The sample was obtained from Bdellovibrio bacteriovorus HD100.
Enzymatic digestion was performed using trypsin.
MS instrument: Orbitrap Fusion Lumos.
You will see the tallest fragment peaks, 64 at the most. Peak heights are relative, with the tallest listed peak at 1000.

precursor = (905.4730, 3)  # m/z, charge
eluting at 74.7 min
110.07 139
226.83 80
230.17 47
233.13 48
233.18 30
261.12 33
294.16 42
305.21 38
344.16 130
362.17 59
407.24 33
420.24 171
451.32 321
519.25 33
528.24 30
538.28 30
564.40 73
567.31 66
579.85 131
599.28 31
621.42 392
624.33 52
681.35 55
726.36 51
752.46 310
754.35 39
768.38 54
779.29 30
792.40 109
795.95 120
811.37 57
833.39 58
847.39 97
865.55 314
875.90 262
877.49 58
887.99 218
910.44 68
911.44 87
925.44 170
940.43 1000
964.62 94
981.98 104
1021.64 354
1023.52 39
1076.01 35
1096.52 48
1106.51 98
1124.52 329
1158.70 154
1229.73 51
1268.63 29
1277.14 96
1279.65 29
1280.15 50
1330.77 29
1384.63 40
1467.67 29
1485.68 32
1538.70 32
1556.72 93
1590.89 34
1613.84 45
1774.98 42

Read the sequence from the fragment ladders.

For precursor m/z 905.4730 and charge 3+: neutral mass 2713.397 Da.

In the y series, reading runs from the C-terminus and begins at water plus a proton (19.018):
y1 451.32: +432.30 = K(+304.21)
y2 564.40: +113.08 = L/I
y3 621.42: +57.02 = G
y4 752.46: +131.04 = M
y5 865.55: +113.09 = L/I
y6 964.62: +99.07 = V
y7 1021.64: +57.02 = G
y8 1158.70: +137.06 = H
y9 1229.73: +71.03 = A
y10 1330.77: +101.04 = T
y12 1590.89: +260.12 = possibly L/I + M(+15.99), or P + Y (order not shown)
y14 1774.98: +184.09 = possibly P + S (order not shown)
Last y -> MH+ (whole peptide): 939.42 = an unread stretch

b ladder (N-terminus first), start = proton (1.007):
b1 420.24: +419.23 = D with the terminal +304.21
b2 567.31: +147.07 = F
b3 624.33: +57.02 = G
b4 681.35: +57.02 = G
b5 768.38: +87.03 = S
b7 940.43: +172.05 = possibly D + G (order not shown)
b9 1124.52: +184.09 = possibly P + S (order not shown)
b11 1384.63: +260.11 = possibly L/I + M(+15.99), or P + Y (order not shown)
b12 1485.68: +101.05 = T
b13 1556.72: +71.04 = A

The steps fix [TMTpro]-DFGGS[172.05][184.09][260.11]TAHGVLMGLK[TMTpro], where a mass stands for residues that they leave open. Read L as L or I.

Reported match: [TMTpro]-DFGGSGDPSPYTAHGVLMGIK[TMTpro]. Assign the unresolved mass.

Gap 172.05 -> GD (172.048)
Gap 184.09 -> PS (184.085)
Gap 260.11 -> PY (260.116)
Its calculated mass is 2713.403 Da, and the precursor gives 2713.397.

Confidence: 99%
Identified fragments:
ion	m/z
y1	451.32
y2	564.40
y3	621.42
y4	752.46
y5	865.55
y6	964.62
y7	1021.64
y8	1158.70
y8²⁺	579.85
y9	1229.73
y10	1330.77
y12	1590.89
y12²⁺	795.95
y14	1774.98
y14²⁺	887.99
b1	420.24
b2	567.31
b3	624.33
b4	681.35
b5	768.38
b7	940.43
b9	1124.52
b11	1384.63
b12	1485.68
b13	1556.72
b14²⁺	847.39
b15²⁺	875.90
b16²⁺	925.44
b17²⁺	981.98
b19²⁺	1076.01
b9-H2O	1106.51
b12-H2O	1467.67
b13-H2O	1538.70
a9	1096.52
int PY-CO	233.13
int PY	261.12
int HGV	294.16
int PYT-H2O	344.16
int PYT	362.17
int HGVL	407.24
immonium H	110.07
intact tag	305.21